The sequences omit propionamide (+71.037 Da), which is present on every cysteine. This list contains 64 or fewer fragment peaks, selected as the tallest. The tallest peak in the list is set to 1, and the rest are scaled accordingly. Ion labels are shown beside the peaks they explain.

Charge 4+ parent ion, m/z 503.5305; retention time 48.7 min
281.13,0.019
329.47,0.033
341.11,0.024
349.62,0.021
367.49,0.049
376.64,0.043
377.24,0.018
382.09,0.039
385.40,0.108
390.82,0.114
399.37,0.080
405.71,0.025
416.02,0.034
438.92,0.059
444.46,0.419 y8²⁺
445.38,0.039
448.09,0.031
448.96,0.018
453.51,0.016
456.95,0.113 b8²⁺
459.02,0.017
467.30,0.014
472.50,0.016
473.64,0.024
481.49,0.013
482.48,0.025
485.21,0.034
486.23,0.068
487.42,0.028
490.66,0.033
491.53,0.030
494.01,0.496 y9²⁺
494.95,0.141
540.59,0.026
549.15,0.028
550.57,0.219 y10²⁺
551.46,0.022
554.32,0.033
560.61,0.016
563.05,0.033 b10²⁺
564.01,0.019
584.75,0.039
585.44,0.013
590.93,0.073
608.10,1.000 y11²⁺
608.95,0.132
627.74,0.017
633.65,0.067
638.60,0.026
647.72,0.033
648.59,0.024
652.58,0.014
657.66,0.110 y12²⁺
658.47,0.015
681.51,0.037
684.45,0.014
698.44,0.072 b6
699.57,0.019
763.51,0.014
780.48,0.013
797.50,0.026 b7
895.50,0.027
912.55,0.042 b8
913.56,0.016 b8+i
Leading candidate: IKLNDNVDIVGMRPEIGK (0.99)
Mods: none; Molecular formula: C87H151N25O27S; Precursor mass error: -0.1 ppm; Intensity explained: 57%; Backbone bonds with an ion: 5 of 17; Observed mass: 2010.093 Da; Residues the ladder does not order: I1-N6, G11-K18

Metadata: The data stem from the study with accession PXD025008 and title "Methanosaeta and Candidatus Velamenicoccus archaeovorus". Recorded for this sample: run type: fraction series; organism: Methanosaeta and Candidatus Velamenicoccus archaeovorus (enrichment culture); material: cells; medium: methanogenic medium with limonene as carbon source; extract: 10 000 S pellet (10kS cells); fraction: gel slice 10. Cleaved with trypsin. Run on LTQ Orbitrap Velos, fragmented with CID. Fragment m/z values are accurate only to about 0.5.